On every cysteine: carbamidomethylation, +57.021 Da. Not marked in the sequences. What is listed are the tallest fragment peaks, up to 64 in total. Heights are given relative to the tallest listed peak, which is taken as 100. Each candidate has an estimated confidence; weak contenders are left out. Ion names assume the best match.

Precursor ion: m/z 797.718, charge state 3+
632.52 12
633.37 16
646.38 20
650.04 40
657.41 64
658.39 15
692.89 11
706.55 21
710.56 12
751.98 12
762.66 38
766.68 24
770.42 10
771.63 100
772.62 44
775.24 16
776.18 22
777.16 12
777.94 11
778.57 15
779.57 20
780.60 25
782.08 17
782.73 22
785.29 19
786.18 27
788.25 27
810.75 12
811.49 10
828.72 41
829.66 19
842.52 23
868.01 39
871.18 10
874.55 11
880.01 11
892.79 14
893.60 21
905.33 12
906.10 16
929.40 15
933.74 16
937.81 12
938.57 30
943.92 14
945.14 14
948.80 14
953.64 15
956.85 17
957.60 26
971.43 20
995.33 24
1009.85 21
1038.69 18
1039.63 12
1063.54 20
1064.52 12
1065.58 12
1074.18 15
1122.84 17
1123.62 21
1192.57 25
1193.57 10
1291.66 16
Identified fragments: 633.37 [b5+], 646.38 [b11++], 657.41 [y6+], 658.39 [y6+ M+1], 771.63 [y7+], 772.62 [y7+ M+1], 842.52 [y8+], 868.01 [b15++], 880.01 [y16++], 953.64 [y17++], 971.43 [y9+], 1063.54 [b9+], 1064.52 [b9+ M+1], 1074.18 [y19++], 1192.57 [b10+], 1193.57 [b10+ M+1], 1291.66 [b11+]
Best hit: IMQIFSDDIEVEEANPGENLK
How sure: very strong
Lower-ranked matches: n/a
PTMs: none; Calculated monoisotopic mass: 2390.1312 Da; Cleavages seen: 10 of 20; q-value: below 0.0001; Observed mass: 2390.132 Da

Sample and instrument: The sample was obtained from Magallana gigas. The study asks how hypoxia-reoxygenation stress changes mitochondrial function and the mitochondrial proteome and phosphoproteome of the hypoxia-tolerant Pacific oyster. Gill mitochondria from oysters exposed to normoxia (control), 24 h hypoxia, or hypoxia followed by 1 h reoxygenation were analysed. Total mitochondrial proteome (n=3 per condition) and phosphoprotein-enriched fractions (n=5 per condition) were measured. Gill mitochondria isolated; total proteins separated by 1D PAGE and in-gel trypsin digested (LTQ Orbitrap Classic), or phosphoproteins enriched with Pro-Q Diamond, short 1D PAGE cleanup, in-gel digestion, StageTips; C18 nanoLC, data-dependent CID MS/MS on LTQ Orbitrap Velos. Sample conditions: material: gill mitochondria; extract: phosphoprotein-enriched mitochondrial proteins. Peptides were produced with trypsin as the protease. The method of fragmentation was CID. Expect fragment mass errors of up to 0.5 m/z.